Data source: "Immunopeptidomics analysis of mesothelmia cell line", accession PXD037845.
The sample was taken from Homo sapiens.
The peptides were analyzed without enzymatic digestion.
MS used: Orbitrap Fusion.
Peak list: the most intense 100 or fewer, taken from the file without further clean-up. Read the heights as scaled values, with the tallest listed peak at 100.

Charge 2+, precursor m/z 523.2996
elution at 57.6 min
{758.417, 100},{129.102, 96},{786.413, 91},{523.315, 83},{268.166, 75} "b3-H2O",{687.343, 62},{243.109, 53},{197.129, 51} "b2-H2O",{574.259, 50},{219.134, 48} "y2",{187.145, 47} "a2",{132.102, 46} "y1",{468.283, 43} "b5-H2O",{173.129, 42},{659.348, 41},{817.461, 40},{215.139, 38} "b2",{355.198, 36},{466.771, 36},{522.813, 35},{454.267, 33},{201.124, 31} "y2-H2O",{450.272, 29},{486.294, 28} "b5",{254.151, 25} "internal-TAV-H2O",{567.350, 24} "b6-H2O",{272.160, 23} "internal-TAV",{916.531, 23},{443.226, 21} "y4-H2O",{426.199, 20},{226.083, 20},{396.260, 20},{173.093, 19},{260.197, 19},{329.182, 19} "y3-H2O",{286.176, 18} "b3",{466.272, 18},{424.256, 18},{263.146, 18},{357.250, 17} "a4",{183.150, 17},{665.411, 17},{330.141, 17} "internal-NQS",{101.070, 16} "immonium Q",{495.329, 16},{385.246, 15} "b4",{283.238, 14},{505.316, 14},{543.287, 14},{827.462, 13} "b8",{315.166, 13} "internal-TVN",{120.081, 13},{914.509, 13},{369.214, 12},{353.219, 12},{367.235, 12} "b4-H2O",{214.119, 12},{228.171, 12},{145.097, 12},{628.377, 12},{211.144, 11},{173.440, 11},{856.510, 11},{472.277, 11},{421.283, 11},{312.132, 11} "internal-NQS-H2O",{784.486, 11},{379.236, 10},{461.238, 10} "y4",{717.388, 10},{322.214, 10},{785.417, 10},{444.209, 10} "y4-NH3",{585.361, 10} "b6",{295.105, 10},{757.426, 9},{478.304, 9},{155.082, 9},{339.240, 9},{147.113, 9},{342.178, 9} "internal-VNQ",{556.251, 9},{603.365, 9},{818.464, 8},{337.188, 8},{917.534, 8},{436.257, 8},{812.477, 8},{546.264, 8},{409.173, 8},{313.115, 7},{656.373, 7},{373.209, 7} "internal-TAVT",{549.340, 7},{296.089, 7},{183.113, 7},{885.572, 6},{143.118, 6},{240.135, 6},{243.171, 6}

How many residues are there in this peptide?
10 residues long.

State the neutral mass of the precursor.
1044.585 Da, which is the difference m/z − 1.00728 multiplied by 2.

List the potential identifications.
ITAVTVNQSL
Conf.: 99%

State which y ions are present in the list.
y1, y2 and y4.

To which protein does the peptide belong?
Keratin, type II cytoskeletal 8 (KRT8, P05787), residues 63 to 72.

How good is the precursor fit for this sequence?
The mass error is +3.0 ppm, as the calculated m/z is 523.2980.

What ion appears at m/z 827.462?
m/z 827.462 is identified as b8, representing the first 8 residues (ITAVTVNQ), charge 1+.